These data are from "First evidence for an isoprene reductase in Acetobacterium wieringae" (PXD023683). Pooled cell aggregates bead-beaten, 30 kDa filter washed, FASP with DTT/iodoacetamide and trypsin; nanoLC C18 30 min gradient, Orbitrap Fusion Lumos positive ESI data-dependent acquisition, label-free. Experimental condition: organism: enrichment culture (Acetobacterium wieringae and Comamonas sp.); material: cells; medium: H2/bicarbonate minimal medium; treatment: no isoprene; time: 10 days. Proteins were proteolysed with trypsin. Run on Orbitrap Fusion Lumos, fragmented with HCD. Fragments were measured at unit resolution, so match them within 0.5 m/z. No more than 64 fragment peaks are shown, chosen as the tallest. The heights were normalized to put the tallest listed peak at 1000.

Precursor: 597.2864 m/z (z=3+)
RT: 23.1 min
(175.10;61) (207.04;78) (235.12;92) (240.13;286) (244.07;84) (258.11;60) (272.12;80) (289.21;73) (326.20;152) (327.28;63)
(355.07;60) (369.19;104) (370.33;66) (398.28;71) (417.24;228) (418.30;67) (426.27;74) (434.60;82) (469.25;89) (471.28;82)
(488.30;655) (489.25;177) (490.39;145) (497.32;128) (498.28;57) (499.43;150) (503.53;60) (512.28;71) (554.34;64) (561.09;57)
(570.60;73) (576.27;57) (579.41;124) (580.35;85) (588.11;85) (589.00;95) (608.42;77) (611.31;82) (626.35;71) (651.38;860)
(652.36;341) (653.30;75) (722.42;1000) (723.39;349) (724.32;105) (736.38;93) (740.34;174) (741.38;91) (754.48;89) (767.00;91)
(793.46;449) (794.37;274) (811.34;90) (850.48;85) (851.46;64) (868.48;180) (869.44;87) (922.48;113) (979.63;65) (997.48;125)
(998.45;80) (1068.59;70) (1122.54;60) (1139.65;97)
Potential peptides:
1. EKPAAEGANEAAYAQNR, almost certain, 99%
Molecular formula: C74H116N24O28 | Calculated monoisotopic mass: 1788.8391 Da | Precursor error: -1.0 ppm | Intensity explained: 75% | Measured neutral mass: 1788.837 Da
Interpreted peaks: 175.10 y1, 240.13 b2-18, 258.11 b2, 272.12 y2-17, 289.21 y2, 326.20 y5^2+, 398.28 a4, 417.24 y3, 418.30 y3 isotope, 426.27 b4, 471.28 y4-17, 488.30 y4, 489.25 y4 isotope, 497.32 b5, 498.28 b5 isotope, 499.43 b10^2+, 570.60 b12^2+, 608.42 b6-18, 626.35 b6, 651.38 y5, 652.36 y5 isotope, 722.42 y6, 723.39 y6 isotope, 736.38 b8-18, 754.48 b8, 767.00 y15^2+, 793.46 y7, 794.37 y7 isotope, 850.48 b9-18, 868.48 b9, 869.44 b9 isotope, 922.48 y8, 997.48 b10, 998.45 b10 isotope, 1068.59 b11, 1122.54 b12-17, 1139.65 b12